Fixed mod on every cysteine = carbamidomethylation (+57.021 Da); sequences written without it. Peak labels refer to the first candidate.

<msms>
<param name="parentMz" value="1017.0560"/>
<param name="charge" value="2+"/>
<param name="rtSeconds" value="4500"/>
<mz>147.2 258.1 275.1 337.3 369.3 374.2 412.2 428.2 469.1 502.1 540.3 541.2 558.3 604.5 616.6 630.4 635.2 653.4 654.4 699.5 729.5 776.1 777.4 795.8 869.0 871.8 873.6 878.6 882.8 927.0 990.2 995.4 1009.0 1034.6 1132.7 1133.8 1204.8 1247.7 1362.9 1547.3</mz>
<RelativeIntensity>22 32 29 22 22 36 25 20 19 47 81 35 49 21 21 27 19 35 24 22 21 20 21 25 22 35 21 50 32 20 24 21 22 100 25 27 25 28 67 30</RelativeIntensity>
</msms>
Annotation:
1034.6 → y(9)
540.3 → b(6)-18
1362.9 → y(13)
878.6 → y(7)
558.3 → b(6)
502.1 → y(4)
374.2 → y(3)
653.4 → b(7)-18 or y(12)^2+
541.2 → b(6)-18 iso1
258.1 → b(3)
1547.3 → y(15)
275.1 → y(2)
1133.8 → y(10)
630.4 → y(5)
1204.8 → y(11)
1009.0 → prec-17^2+
147.2 → y(1)
369.3 → b(4)-17
777.4 → y(6)
729.5 → y(14)-18^2+
469.1 → b(5)-18
Sequence: GLSQTALGTAVGVTFQQVQK
Confidence: 99%
Molecular formula: C89H149N25O29
Theoretical neutral mass: 2032.0953 Da
Cleavages seen: 14 of 19
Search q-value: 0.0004
Protein: Transcriptional regulator (BK022_06185, A0A1S1P7Y4)
Residues: 25-44

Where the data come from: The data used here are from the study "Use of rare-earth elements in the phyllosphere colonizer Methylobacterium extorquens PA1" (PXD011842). The origin of the sample is Methylorubrum extorquens PA1. Conditions of this sample: strain: PA1; material: bacterial cells. Proteins were cut into peptides with trypsin. Peptides were fragmented with HCD and the spectra were recorded on Orbitrap Fusion. Low-resolution MS/MS; allow 0.5 m/z on fragment masses.